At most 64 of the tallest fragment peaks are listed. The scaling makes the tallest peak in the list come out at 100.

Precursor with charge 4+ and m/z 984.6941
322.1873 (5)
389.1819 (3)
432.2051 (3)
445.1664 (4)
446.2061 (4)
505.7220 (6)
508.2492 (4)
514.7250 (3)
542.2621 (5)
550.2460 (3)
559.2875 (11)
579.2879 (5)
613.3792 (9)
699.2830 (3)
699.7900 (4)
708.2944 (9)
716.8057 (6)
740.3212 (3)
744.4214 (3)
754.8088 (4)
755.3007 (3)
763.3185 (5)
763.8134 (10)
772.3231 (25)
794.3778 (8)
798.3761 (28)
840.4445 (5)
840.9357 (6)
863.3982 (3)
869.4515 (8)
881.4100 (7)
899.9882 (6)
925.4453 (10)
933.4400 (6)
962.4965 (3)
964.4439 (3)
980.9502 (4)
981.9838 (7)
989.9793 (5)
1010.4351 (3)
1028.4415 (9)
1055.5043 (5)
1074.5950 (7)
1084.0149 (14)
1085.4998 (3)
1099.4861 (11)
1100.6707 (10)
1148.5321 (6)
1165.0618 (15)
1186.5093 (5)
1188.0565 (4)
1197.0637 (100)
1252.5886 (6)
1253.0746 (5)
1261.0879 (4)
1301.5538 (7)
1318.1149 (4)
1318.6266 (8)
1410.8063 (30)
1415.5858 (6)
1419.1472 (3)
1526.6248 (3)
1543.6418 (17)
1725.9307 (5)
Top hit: ALHGEATNSM[Oxidation]ASDNQPEGM[Oxidation]ISESLDNLESMMPNKVR
Posterior probability: 55%
Other possibilities: ALHGEATNSM[Oxidation]ASDNQPEGMISESLDNLESM[Oxidation]MPNKVR (40%)
Localization is not certain.
Source protein: Double-stranded RNA-specific adenosine deaminase (ADAR, P55265)
Peaks accounted for under the best match:
322.1873 (5) = b3
389.1819 (3) = b8-NH3++
432.2051 (3) = b9-H2O++
445.1664 (4) = internal-SDNQ
446.2061 (4) = n/a
505.7220 (6) = b10-H2O++
508.2492 (4) = b5
514.7250 (3) = b10++
542.2621 (5) = n/a
550.2460 (3) = b11++
559.2875 (11) = n/a
579.2879 (5) = b6
613.3792 (9) = y5
699.2830 (3) = b14-H2O++
699.7900 (4) = b14-NH3++
708.2944 (9) = b14++
716.8057 (6) = n/a
740.3212 (3) = n/a
744.4214 (3) = y6
754.8088 (4) = n/a
755.3007 (3) = n/a
763.3185 (5) = b15-H2O++
763.8134 (10) = b15-NH3++
772.3231 (25) = b15++
794.3778 (8) = b8
798.3761 (28) = y21+++
840.4445 (5) = n/a
840.9357 (6) = n/a
863.3982 (3) = b9-H2O
869.4515 (8) = n/a
881.4100 (7) = b9
899.9882 (6) = n/a
925.4453 (10) = y16++
933.4400 (6) = n/a
962.4965 (3) = y8
964.4439 (3) = b10-CH4SO
980.9502 (4) = n/a
981.9838 (7) = y17++
989.9793 (5) = n/a
1010.4351 (3) = b10-H2O
1028.4415 (9) = b10
1055.5043 (5) = y18++
1074.5950 (7) = n/a
1084.0149 (14) = y19++
1085.4998 (3) = n/a
1099.4861 (11) = b11
1100.6707 (10) = n/a
1148.5321 (6) = y20++
1165.0618 (15) = y21-CH4SO++
1186.5093 (5) = b12
1188.0565 (4) = y21-H2O++
1197.0637 (100) = y21++
1252.5886 (6) = y22-NH3++
1253.0746 (5) = n/a
1261.0879 (4) = y22++
1301.5538 (7) = b13
1318.1149 (4) = y23++
1318.6266 (8) = y23++ M+1
1410.8063 (30) = n/a
1415.5858 (6) = b14
1419.1472 (3) = y25++
1526.6248 (3) = b15-NH3
1543.6418 (17) = b15
1725.9307 (5) = n/a

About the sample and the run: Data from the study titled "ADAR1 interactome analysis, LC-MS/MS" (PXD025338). Organism: Homo sapiens. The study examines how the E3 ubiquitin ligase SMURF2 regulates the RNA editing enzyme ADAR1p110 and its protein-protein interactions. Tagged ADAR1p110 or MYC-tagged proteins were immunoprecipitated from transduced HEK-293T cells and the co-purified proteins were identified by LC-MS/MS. Experimental condition: strain: HEK-293T; material: cells. Proteolysis was carried out with trypsin. Instrument: Q Exactive, HCD.